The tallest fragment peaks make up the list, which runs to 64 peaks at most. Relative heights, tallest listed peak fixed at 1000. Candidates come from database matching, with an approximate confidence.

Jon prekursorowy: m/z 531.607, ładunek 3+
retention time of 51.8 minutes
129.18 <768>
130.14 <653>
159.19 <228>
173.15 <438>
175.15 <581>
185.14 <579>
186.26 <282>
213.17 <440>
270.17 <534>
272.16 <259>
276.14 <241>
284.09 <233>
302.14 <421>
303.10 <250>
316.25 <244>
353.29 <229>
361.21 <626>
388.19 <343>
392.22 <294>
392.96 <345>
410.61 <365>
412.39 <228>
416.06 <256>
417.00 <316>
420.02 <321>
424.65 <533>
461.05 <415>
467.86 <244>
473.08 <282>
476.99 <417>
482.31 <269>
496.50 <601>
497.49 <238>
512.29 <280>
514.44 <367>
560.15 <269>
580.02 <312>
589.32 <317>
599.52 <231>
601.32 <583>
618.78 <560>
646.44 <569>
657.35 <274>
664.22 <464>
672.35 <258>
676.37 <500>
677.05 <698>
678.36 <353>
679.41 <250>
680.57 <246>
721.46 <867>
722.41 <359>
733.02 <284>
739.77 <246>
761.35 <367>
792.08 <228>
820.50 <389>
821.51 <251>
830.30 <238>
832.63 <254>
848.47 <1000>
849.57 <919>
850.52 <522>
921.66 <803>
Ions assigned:
* 664.22 = y5+
* 721.46 = y6+ +G
* 820.50 = y7+ +V
* 410.61 = y7++
* 921.66 = y8+ +T
* 618.78 = y10++ +WE
* 676.37 = y11++ +D
* 733.02 = y12++ +I
* 761.35 = y13++ +G
* 672.35 = b6+
* 129.18 = b2+ or y1-H2O+
* 159.19 = imm W
* 722.41 = y6+ isotope
* 821.51 = y7+ isotope
Proposed peptide: AGIDWETVGPTYRK (confidence 99%)
PTMs: none
Monoisotopic mass: 1591.7995 Da
Intensity explained: 25%
Cleavages seen: 8 of 13
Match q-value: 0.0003
Observed mass: 1591.799 Da

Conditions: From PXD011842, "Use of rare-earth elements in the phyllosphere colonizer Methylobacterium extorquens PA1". Origin (species): Methylorubrum extorquens PA1. The proteins underwent trypsin digestion. Fragmentation by HCD; spectra measured on Orbitrap Fusion. Fragment m/z values are accurate only to about 0.5.